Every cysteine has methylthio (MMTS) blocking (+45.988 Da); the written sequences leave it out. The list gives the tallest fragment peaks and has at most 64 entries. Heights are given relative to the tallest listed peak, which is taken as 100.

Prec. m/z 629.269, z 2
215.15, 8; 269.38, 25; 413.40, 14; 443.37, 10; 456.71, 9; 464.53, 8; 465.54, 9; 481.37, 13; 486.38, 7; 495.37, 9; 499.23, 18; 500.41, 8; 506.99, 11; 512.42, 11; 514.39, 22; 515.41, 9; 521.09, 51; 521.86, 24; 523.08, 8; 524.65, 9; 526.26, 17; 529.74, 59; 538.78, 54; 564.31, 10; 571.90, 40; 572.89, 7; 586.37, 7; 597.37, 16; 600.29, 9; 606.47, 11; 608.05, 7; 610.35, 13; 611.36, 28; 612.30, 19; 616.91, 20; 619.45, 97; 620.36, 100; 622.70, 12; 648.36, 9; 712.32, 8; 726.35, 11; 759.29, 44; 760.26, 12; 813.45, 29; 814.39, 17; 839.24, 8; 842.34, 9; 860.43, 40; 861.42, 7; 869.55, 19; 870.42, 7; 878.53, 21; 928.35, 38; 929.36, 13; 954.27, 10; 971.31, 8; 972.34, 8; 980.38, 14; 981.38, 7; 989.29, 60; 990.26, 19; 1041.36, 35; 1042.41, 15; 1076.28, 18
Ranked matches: {"LMHM[+15.9949]VMTESY": 0.80, "LMHMVM[+15.9949]TESY": 0.15}
Protein: Zasp-like motif domain-containing protein (BEMITA_LOCUS12184, A0A9P0AMC1)
Species: Bemisia tabaci
Interpreted peaks, assuming the first: 499.23 = y4, 759.29 = b6, 860.43 = b7, 989.29 = b8, 495.37 = b8(2+), 1076.28 = b9, 538.78 = b9(2+), 610.35 = b5-18, 842.34 = b7-18, 971.31 = b8-18, 620.36 = parent-18(2+), 760.26 = b6 isotope, 861.42 = b7 isotope, 990.26 = b8 isotope

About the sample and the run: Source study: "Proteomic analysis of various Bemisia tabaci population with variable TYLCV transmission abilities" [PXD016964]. Sample organism: Bemisia tabaci. Conditions of this sample: material: whole adult insects; medium: cotton seedlings. The protease here was trypsin. The peptides were measured on LTQ Orbitrap Velos. MS2 resolution: low (0.5 m/z tolerance).